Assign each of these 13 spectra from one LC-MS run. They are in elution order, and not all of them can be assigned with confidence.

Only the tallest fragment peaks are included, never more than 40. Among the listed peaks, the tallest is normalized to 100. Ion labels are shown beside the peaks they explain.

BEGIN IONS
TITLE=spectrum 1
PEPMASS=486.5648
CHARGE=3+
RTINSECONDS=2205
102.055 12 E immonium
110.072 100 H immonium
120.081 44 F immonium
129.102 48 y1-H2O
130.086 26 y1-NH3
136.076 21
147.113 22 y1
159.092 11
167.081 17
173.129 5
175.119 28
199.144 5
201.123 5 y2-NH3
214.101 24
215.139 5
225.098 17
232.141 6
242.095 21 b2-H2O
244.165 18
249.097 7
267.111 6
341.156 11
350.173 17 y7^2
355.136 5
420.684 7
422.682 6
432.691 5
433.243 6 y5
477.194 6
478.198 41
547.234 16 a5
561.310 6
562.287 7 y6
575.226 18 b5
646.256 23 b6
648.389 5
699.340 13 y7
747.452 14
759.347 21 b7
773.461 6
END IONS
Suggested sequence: QME[Dehydrated]GFALHEGTGAK
Confidence: long shot, 30%

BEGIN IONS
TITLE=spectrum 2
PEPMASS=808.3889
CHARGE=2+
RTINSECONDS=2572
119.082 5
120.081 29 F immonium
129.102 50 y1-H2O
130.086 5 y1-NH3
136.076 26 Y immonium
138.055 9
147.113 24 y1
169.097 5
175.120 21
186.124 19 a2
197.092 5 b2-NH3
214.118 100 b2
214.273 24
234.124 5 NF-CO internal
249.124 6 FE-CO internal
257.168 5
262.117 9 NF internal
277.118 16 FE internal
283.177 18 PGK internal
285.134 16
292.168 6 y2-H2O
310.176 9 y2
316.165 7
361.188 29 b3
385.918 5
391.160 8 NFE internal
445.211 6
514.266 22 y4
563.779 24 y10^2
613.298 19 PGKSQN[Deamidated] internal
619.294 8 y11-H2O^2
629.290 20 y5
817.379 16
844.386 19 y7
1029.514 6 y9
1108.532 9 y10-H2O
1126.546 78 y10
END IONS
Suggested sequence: VNFEPGKSQN[Deamidated]GFYK
Confidence: near certain, 98%

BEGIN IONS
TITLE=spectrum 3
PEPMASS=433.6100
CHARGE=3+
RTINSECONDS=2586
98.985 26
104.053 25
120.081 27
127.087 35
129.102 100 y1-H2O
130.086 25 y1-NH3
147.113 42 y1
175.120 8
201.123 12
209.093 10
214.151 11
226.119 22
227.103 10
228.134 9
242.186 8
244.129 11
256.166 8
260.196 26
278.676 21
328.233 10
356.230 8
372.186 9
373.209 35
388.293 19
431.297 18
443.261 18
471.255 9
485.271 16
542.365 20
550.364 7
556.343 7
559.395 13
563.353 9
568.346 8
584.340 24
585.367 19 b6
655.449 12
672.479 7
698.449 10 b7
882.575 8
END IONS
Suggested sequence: TTLVGIIKIDPK at M+1
Confidence: long shot, 35%
Other possibilities: KVPTKPLM[Oxidation]KIK (long shot, 10%)
More than one sequence is compatible with the scan.

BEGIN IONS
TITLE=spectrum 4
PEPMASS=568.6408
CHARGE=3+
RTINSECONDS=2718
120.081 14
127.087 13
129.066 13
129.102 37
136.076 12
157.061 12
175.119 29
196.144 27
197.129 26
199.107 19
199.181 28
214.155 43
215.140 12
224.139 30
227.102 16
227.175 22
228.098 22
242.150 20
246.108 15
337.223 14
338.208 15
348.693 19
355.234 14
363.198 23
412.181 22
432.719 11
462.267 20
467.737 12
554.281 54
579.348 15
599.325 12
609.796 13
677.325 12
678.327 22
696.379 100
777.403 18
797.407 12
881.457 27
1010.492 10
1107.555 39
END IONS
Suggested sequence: not identified

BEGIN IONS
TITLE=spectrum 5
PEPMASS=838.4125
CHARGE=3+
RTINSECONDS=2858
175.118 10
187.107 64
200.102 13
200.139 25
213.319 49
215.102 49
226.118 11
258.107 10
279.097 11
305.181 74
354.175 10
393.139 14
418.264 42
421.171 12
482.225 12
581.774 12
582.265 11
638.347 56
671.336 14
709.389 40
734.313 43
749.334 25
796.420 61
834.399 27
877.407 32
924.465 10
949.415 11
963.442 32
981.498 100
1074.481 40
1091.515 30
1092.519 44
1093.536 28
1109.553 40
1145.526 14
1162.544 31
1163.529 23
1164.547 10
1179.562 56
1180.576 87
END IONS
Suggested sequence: unassigned

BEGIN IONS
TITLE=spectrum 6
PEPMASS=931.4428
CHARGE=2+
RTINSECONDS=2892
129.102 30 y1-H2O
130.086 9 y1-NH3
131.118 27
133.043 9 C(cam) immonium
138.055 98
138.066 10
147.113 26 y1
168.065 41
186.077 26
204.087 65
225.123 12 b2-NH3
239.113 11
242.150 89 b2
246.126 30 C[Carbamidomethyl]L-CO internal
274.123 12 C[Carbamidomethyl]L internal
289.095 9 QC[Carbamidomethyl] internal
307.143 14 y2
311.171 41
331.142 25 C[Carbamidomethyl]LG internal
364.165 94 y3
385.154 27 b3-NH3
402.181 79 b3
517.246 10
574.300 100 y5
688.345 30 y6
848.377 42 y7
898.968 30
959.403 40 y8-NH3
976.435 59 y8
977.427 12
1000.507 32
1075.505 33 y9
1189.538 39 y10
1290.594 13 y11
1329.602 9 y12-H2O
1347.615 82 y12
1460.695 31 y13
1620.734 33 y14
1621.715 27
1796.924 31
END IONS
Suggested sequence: IQC[Carbamidomethyl]LGTNVQC[Carbamidomethyl]NPIGC[Carbamidomethyl]K
Confidence: likely, 75%

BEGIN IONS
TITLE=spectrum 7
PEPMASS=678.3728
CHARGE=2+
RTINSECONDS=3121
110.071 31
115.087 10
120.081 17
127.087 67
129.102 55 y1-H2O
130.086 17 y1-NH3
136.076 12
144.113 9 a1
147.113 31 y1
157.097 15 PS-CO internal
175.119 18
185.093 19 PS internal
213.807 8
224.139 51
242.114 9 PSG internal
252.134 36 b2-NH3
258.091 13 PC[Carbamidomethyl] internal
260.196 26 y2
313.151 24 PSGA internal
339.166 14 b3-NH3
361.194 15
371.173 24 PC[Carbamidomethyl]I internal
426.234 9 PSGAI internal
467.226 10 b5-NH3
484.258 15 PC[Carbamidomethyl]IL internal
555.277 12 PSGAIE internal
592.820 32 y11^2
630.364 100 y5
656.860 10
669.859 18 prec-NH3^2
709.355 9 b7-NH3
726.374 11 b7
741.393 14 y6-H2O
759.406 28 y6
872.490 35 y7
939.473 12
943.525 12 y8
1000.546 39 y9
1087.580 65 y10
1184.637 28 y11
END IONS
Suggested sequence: K[Carbamyl]PSGAIEPC[Carbamidomethyl]ILK
Confidence: very likely, 90%

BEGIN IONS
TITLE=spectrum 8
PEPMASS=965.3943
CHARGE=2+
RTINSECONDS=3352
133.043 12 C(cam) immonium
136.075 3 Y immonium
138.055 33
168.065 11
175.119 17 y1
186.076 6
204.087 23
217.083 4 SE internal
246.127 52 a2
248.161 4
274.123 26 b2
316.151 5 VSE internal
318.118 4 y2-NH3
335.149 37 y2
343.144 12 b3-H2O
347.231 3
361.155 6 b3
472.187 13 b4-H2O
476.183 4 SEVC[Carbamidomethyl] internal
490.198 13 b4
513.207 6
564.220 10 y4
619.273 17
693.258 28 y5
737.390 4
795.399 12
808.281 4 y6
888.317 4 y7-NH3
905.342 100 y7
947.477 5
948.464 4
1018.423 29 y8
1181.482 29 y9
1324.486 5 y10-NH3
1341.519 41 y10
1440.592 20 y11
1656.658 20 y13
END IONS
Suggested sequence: C[Propionamide]VSEVC[Carbamidomethyl]YLPDENDC[Carbamidomethyl]R
Confidence: likely, 75%

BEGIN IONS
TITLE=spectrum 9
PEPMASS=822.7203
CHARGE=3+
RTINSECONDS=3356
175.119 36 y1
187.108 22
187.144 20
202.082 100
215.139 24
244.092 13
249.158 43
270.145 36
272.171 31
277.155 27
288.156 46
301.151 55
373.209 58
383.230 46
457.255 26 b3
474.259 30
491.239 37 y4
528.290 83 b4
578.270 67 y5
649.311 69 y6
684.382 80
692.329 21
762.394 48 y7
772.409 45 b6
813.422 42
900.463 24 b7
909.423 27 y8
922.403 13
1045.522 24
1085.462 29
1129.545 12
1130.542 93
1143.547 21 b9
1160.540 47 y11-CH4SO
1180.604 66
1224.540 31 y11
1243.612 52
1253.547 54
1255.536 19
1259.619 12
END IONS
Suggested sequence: RK[Carbamyl]EAPFQNEVDAEM[Oxidation]LASGC[Carbamidomethyl]VR
Confidence: very likely, 90%

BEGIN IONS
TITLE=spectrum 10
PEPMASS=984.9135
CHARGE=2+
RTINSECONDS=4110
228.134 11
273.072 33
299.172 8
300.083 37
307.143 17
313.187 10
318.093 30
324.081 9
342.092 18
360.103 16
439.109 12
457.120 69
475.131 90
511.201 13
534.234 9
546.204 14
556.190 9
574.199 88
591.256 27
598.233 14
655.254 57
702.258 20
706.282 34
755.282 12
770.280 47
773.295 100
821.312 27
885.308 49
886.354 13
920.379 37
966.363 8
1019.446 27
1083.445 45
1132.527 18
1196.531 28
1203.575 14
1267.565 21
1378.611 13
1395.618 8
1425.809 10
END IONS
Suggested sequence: no confident match

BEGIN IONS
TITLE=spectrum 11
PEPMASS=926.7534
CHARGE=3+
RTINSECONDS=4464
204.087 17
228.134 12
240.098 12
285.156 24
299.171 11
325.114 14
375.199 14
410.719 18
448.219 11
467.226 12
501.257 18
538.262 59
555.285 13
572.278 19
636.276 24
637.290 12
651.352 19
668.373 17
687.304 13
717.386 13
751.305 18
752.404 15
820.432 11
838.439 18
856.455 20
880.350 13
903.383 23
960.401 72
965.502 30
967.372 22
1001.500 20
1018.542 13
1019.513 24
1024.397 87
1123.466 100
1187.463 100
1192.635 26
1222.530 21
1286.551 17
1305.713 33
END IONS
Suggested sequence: no peptide assigned

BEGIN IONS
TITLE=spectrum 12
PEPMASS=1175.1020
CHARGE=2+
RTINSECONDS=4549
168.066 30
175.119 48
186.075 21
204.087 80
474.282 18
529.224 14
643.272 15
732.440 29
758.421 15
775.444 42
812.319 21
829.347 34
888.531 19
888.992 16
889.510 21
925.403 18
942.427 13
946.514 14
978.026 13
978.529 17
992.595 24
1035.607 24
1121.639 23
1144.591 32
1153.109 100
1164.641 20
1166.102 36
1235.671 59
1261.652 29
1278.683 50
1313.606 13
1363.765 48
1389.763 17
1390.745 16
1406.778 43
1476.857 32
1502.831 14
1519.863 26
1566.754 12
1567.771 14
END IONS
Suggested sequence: no reliable match

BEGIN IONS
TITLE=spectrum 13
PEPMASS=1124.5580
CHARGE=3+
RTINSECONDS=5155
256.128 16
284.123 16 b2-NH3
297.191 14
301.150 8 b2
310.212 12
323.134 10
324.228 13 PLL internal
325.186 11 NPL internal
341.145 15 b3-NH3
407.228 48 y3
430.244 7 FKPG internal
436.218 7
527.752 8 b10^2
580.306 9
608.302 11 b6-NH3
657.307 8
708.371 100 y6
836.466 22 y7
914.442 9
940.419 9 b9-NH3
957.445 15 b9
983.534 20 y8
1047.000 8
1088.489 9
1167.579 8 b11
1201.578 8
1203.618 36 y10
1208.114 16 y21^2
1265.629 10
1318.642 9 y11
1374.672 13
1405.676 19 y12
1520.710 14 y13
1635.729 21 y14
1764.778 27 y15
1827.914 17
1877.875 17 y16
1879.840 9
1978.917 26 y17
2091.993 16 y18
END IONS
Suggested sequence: [Carbamyl]-KEGPGLSMNPLLLTLEDDSDGYFKPGFPYK
Confidence: very likely, 90%

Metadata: The sample derives from Dreissena polymorpha. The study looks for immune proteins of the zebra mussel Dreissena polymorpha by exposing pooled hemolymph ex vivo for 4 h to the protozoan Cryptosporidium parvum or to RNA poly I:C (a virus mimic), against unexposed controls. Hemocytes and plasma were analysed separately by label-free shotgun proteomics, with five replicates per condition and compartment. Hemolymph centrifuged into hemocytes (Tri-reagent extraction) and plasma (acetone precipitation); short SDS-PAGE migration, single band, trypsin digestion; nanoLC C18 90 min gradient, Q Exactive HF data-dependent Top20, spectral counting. Proteolysis was carried out with trypsin. MS/MS acquired on Q Exactive HF.